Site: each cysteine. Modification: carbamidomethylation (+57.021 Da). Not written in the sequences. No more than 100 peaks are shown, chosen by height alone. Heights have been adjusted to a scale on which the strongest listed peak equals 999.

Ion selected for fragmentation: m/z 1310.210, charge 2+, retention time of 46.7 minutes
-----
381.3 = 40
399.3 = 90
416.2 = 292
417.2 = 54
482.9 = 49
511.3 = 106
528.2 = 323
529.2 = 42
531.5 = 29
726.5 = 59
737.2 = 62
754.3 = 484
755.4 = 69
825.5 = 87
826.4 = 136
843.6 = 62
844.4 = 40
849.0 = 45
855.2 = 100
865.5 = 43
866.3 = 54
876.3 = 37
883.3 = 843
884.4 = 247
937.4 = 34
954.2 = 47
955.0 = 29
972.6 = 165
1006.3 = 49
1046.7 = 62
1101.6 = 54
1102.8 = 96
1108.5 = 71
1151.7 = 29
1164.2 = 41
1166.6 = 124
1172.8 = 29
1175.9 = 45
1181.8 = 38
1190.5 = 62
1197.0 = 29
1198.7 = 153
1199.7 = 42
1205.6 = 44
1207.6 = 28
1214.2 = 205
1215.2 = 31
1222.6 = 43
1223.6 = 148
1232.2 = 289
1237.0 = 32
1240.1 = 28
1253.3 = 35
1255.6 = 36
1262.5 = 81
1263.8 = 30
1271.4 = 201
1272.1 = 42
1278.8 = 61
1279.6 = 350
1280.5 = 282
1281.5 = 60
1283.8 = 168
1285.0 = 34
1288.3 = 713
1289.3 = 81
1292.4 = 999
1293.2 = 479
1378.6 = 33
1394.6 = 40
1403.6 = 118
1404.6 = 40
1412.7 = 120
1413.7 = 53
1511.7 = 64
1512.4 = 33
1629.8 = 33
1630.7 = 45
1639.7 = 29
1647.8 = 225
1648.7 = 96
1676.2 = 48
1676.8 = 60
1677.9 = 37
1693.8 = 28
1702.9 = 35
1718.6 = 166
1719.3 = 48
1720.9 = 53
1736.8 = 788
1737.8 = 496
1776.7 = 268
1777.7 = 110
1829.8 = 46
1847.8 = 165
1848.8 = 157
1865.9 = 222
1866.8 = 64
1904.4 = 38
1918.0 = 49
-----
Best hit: RLEEPEEPKVLTPEEQLADKLR (confidence 99%)
Modified residues: none; Formula: C114H191N31O39; Calculated monoisotopic mass: 2618.3915 Da; Matched intensity: 54%; Bonds covered: 11 of 21; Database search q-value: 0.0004; Source protein: Eukaryotic translation initiation factor 3 subunit J (EIF3J, O75822); Location: 98-119; Species: Homo sapiens; Neutral mass: 2618.405 Da
Annotated peaks:
ion	m/z
b7	883.3
y15	1736.8
y15 M+1	1737.8
b6	754.3
b4	528.2
y3	416.2
y21^2	1232.2
b15	1776.7
b7 M+1	884.4
b14	1647.8
y16	1865.9
y8	972.6
y10	1198.7
y7-NH3	826.4
b20^2 or y20-H2O^2	1166.6
y12	1412.7
b12-H2O	1403.6
b15 M+1	1777.7
b4-NH3	511.3
a7	855.2
b14 M+1	1648.7
b3 or y3-NH3	399.3
y7-H2O	825.5
b9	1108.5
b6 M+1	755.4
y16 M+1	1866.8
y13	1511.7
y18^2	1046.7
b6-NH3	737.2
y7	843.6
b10-NH3	1190.5
y9	1101.6
y3 M+1	417.2
b7-NH3	866.3
y12 M+1	1413.7
b14-NH3	1630.7
b7-H2O	865.5
b4 M+1	529.2
y10 M+1	1199.7
y7 M+1	844.4
y12-H2O	1394.6
b3-H2O	381.3
b14-H2O	1629.8
b10	1207.6

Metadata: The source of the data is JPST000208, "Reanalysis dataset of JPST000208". Species of origin: Homo sapiens. The sample: material: cultured cells; health: colorectal cancer; mixed cell lines: SW480 (non-metastatic) and SW620 (metastatic). Protease used: trypsin. Instrument for these spectra: LTQ Orbitrap Velos. Expect fragment mass errors of up to 0.5 m/z.